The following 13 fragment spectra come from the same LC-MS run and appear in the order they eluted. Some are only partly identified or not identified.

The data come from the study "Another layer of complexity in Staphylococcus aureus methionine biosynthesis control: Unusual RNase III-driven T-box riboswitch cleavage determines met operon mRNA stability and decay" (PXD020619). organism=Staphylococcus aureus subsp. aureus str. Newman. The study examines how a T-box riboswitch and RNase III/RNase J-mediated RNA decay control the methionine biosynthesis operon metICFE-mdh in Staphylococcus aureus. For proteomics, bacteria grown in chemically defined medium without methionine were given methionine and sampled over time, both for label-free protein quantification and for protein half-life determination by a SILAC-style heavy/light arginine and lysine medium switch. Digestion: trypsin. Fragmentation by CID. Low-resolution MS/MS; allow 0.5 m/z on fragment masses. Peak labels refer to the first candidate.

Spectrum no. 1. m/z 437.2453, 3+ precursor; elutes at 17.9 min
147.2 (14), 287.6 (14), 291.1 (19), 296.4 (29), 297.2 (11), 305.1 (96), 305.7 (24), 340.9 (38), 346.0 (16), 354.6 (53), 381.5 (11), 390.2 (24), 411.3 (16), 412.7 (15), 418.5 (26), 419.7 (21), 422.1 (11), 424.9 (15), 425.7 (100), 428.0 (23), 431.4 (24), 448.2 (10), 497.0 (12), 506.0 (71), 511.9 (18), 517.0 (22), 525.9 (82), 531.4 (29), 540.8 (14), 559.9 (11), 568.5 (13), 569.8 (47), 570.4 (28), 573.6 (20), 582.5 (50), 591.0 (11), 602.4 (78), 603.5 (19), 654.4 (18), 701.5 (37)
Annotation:
y1	147.2
b5^2+	305.1
b6^2+	354.6
b7^2+	390.2
y11^3+	418.5
b8-H2O^2+	424.9
precursor-H2O^3+	431.4
y8^2+	448.2
y9^2+	506.0
b10-H2O^2+	517.0
b10^2+	525.9
y5	531.4
y10^2+	569.8
b11^2+	582.5
y6	602.4
y6 isotope	603.5
y7	701.5
Potential peptides:
* GNKDH[Carbamidomethyl]VASALIK	possible, 45%
* GNK[Carbamidomethyl]DHVASALIK	unlikely, 10%
* GNKD[Carbamidomethyl]HVASALIK	unlikely, 10%
* [Carbamidomethyl]-GNKDHVASALIK	unlikely, 5%
* something unlisted	unlikely, 30%

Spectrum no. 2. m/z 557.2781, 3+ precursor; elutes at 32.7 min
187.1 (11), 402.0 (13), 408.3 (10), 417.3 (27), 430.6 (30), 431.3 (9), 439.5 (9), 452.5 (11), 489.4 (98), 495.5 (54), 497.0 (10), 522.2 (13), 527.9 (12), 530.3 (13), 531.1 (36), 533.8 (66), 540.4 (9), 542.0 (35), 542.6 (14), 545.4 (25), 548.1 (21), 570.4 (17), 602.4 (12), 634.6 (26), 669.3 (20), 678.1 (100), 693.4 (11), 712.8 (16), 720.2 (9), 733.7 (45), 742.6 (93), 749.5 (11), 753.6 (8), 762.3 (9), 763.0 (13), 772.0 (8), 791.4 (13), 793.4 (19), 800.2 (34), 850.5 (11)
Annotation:
b2	187.1
y4	417.3
y7^2+	439.5
b8-H2O^2+ or y11^3+	452.5
y12^3+	495.5
y8^2+	497.0
b5	531.1
y13^3+	533.8
y9^2+	570.4
y5	602.4
y10^2+	634.6
y11^2+	678.1
b12^2+	712.8
y12^2+	742.6
y6	749.5
b13-H2O^2+	753.6
b13^2+	762.3
b7	793.4
y13^2+	800.2
Potential peptides:
* ADESKFDQFK[Carbamidomethyl]GNVK	possible, 55%
* ADESK[Carbamidomethyl]FDQFKGNVK	unlikely, 10%
* something unlisted	unlikely, 35%

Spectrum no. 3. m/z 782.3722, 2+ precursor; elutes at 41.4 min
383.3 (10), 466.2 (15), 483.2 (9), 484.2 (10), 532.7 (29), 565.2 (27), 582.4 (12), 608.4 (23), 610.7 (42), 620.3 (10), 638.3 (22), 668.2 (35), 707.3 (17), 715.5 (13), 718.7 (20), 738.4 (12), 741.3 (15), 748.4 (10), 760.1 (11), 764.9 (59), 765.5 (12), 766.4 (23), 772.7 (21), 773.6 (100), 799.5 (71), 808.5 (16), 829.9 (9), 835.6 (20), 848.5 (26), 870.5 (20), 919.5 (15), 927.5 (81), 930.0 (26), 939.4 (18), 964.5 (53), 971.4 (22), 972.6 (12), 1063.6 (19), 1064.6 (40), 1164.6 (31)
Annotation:
b3-NH3	383.3
b4-H2O	483.2
b4-NH3	484.2
b5-H2O	582.4
y5	608.4
y6	707.3
precursor-H2O^2+	773.6
y7	835.6
y8	964.5
y9	1063.6
y10	1164.6
Potential peptides:
* [Carbamidomethyl]-QDVTVEQVNEAM[Oxidation]K	possible, 45%
* QD[Carbamidomethyl]VTVEQVNEAM[Oxidation]K	unlikely, 30%
* something unlisted	unlikely, 25%

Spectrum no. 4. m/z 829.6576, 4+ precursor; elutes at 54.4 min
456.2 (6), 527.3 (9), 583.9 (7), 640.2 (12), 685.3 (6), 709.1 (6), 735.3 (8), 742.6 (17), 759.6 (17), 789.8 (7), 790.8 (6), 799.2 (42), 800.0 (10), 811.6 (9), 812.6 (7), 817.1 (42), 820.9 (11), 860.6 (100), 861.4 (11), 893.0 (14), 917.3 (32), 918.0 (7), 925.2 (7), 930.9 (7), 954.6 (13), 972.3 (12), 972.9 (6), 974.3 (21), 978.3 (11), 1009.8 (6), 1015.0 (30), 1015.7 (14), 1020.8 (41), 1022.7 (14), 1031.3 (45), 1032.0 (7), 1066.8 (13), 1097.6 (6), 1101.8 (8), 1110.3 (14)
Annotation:
b4	456.2
b5	527.3
b6	640.2
b13^2+	685.3
y12^2+	709.1
b14^2+	742.6
y13^2+	759.6
b15^2+	799.2
y14^2+	817.1
y15^2+	860.6
y24^3+	893.0
y16^2+	917.3
y26^3+	954.6
y17^2+	974.3
y27^3+	978.3
y28^3+	1020.8
y18^2+	1031.3
y19^2+	1066.8
b10	1097.6
y20^2+	1110.3
Potential peptides:
* [Carbamidomethyl]-AQQAAIKEEASANNLSDTSQEAQEIQEAKR	unlikely, 35%
* something unlisted	likely, 65%

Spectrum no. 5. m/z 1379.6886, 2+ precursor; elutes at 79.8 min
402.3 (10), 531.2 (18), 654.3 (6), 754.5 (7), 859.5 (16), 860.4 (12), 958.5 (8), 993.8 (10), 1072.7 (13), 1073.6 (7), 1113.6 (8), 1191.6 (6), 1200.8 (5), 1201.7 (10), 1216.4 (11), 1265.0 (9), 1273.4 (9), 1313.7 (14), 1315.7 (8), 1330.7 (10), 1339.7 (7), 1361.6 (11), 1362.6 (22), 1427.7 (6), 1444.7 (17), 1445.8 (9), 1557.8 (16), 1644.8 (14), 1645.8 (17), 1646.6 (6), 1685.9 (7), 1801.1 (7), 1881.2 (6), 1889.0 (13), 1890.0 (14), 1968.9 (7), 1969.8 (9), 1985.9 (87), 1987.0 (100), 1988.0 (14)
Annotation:
y3	402.3
y4	531.2
b6-NH3	654.3
b7-H2O	754.5
y7	859.5
y8	958.5
y17^2+	993.8
y9	1072.7
y9 isotope	1073.6
b10	1113.6
b11	1200.8
y10	1201.7
y21^2+	1216.4
y22^2+	1273.4
b12 or y11-NH3	1313.7
y11	1330.7
y12	1444.7
y12 isotope	1445.8
y13	1557.8
y14	1644.8
y14 isotope	1645.8
b15	1685.9
b17-H2O	1881.2
y16	1889.0
y16 isotope	1890.0
y17-NH3	1968.9
y17-NH3 isotope	1969.8
y17	1985.9
y17 isotope	1987.0
Potential peptides:
* VINKSETPPFSINEENVNVDENIR via the M+1 peak	confident, 98%
Species: Staphylococcus aureus

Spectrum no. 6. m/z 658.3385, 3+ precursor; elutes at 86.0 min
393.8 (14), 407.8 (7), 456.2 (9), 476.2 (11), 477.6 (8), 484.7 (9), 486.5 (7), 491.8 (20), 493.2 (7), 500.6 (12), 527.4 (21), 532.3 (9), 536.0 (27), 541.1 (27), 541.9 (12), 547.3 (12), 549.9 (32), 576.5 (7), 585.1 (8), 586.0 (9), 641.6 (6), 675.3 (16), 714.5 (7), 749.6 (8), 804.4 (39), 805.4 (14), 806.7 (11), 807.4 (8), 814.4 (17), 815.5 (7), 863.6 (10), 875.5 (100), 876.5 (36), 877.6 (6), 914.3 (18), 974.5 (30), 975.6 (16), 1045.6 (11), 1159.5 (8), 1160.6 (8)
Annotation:
b7^2+	407.8
y4	476.2
b9^2+	500.6
y5	547.3
b10^2+	549.9
b11-H2O^2+	576.5
y6	675.3
b14^2+	749.6
y7	804.4
y7 isotope	805.4
b15^2+	806.7
b7	814.4
b7 isotope	815.5
b16^2+	863.6
y8	875.5
y8 isotope	876.5
b17^2+	914.3
y9	974.5
y9 isotope	975.6
y10	1045.6
y11	1159.5
y11 isotope	1160.6
Potential peptides:
* M[Oxidation]NKTD[Dehydrated]LINAVAEQADLTK	possible, 45%
* M[Oxidation]NKT[Dehydrated]DLINAVAEQADLTK	possible, 40%
* something unlisted	unlikely, 15%
Species: Staphylococcus aureus

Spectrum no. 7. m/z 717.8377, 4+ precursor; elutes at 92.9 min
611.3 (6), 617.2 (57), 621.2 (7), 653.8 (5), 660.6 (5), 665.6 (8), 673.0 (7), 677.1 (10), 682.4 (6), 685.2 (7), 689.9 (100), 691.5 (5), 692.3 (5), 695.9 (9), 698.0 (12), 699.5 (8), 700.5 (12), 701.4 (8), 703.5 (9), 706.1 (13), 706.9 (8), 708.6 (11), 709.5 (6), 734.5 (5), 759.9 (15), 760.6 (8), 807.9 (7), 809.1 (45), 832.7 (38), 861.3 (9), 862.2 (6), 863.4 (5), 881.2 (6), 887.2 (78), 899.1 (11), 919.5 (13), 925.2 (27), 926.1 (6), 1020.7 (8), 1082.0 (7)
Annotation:
y14^3+	617.2
y4	621.2
y10^2+	677.1
y18^3+	759.9
y12^2+	807.9
y19^3+	809.1
y20^3+	832.7
b15^2+ or y21^3+	887.2
y14^2+	925.2
b9	1020.7
Potential peptides:
* LPYAFDALEPHFDKETMEIHH[Carbamidomethyl]DR	unlikely, 30%
* LPYAFDALEPHFDKETMEIH[Carbamidomethyl]HDR	unlikely, 30%
* LPYAFDALEPHFDKETMEIHHD[Carbamidomethyl]R	unlikely, 5%
* something unlisted	unlikely, 35%

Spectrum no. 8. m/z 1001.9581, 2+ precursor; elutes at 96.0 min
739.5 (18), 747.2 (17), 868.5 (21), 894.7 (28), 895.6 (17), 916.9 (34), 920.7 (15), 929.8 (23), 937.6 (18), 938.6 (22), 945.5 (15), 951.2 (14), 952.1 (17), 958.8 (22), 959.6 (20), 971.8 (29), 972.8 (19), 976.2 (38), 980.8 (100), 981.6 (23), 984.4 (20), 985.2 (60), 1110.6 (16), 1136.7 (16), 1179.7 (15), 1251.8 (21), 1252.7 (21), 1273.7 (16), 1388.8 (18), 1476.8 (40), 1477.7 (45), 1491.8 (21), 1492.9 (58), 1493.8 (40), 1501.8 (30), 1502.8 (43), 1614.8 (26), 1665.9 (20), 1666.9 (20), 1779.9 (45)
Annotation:
y9	1136.7
y10	1251.8
y10 isotope	1252.7
y12	1501.8
Potential peptides:
* SHNYSYDQLYDLIN[Deamidated]EK	unlikely, 30%
* SHNYSYDQ[Deamidated]LYDLINEK	unlikely, 10%
* something unlisted	possible, 60%

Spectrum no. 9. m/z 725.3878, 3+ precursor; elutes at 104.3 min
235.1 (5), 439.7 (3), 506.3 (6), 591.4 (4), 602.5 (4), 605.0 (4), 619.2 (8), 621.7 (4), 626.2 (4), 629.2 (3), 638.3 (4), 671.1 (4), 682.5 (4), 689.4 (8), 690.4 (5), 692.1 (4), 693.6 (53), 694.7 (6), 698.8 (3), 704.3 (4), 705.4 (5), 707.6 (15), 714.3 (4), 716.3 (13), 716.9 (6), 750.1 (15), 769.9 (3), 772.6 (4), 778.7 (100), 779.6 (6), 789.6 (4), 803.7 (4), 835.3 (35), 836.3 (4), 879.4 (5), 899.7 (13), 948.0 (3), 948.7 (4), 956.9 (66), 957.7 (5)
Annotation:
b4	506.3
b5-NH3	602.5
b5	619.2
y12^2+	693.6
y13^2+	750.1
b7-NH3	772.6
y14^2+	778.7
b7	789.6
y15^2+	835.3
y16^2+	899.7
y17^2+	956.9
Potential peptides:
* YVNELGLPAYDAH[Carbamidomethyl]VLTLTK	unlikely, 25%
* YVNELGLPAYD[Carbamidomethyl]AHVLTLTK	unlikely, 10%
* something unlisted	likely, 65%

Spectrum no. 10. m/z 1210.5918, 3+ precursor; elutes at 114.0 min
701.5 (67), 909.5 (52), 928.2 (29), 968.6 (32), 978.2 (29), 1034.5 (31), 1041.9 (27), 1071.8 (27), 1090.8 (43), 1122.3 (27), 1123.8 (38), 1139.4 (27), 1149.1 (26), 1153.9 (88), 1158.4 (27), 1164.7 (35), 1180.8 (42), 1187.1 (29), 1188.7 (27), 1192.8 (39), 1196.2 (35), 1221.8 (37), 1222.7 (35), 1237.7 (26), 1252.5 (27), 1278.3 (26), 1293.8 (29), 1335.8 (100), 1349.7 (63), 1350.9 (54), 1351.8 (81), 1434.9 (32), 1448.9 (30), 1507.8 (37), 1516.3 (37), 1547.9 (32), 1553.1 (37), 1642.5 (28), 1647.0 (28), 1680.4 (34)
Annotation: none
Potential peptides: unknown

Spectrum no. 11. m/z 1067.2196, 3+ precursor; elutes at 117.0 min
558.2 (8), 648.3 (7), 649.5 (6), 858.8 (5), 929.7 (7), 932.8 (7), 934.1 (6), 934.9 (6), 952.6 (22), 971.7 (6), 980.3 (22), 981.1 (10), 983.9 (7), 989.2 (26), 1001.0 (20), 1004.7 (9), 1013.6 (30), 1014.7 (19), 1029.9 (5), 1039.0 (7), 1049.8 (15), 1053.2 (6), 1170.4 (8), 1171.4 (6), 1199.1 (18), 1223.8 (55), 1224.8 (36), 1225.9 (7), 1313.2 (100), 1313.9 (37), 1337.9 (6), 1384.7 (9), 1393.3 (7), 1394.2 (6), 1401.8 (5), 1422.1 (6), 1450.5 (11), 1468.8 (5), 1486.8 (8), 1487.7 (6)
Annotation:
b6-H2O	558.2
b18-H2O^2+ or b18-NH3^2+	980.3
y17^2+	983.9
b18^2+	989.2
y9	1013.6
y9 isotope	1014.7
y20^2+	1170.4
y21^2+	1199.1
y11	1223.8
y11 isotope	1224.8
y23^2+	1313.2
b24^2+	1313.9
Potential peptides:
* SLTGGC[Carbamidomethyl]PMGPYIVTK[Carbamidomethyl]DELPLPENVNIVTK	unlikely, 20%
* SLTGGC[Carbamidomethyl]PMGPYIVTKD[Carbamidomethyl]ELPLPENVNIVTK	unlikely, 10%
* SLTGGC[Carbamidomethyl]PMGPYIVTKDE[Carbamidomethyl]LPLPENVNIVTK	unlikely, 10%
* something unlisted	possible, 60%

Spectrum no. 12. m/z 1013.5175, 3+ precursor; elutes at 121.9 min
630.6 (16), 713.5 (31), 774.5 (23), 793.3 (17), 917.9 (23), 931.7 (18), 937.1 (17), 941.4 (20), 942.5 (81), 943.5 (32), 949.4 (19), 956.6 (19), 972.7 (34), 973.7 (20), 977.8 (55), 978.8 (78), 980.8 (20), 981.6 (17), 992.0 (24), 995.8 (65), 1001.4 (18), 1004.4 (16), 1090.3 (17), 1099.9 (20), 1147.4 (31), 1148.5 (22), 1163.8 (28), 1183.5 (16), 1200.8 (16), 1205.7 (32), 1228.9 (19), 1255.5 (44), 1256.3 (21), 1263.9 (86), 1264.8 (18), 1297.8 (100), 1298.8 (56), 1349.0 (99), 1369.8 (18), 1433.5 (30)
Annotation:
y5	630.6
b7	713.5
y25^3+	942.5
y16^2+	949.4
y8	972.7
y8 isotope	973.7
y17^2+	977.8
y26^3+	980.8
y19-H2O^2+	1090.3
b21^2+	1147.4
y20^2+	1163.8
y10	1200.8
y22^2+	1263.9
y11	1297.8
y11 isotope	1298.8
y24^2+	1349.0
b13	1369.8
Potential peptides:
* VDKGLAEEQN[Deamidated]GVQLMKPIDNLDNLLDR	likely, 65%
* VDKGLAEEQNGVQ[Deamidated]LMKPIDNLDNLLDR	unlikely, 10%
* something unlisted	unlikely, 25%

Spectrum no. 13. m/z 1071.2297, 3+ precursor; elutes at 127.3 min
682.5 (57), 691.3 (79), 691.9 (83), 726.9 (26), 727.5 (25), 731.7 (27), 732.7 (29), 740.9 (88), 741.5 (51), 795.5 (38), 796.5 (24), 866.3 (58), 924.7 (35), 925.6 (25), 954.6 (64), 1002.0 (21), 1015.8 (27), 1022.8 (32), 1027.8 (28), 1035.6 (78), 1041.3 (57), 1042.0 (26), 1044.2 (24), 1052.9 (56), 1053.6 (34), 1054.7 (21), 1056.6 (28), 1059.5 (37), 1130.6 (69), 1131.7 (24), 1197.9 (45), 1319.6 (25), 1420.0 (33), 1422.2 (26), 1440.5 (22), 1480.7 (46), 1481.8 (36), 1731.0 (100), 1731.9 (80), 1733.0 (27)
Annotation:
b12^2+	691.9
b13^2+	741.5
y15^2+	866.3
b17^2+	954.6
b18-H2O^2+	1002.0
b9	1015.8
b27^3+	1022.8
y18^2+	1042.0
b10	1130.6
b10 isotope	1131.7
b23^2+	1319.6
y12	1420.0
y25^2+	1422.2
y15	1731.0
y15 isotope	1731.9
Potential peptides:
* RPDLTFATLDHN[Deamidated]VPTIDIFNIKDEIANK	possible, 50%
* RPDLTFATLDHNVPTIDIFNIKDEIANK via the M+1 peak	unlikely, 10%
* something unlisted	possible, 40%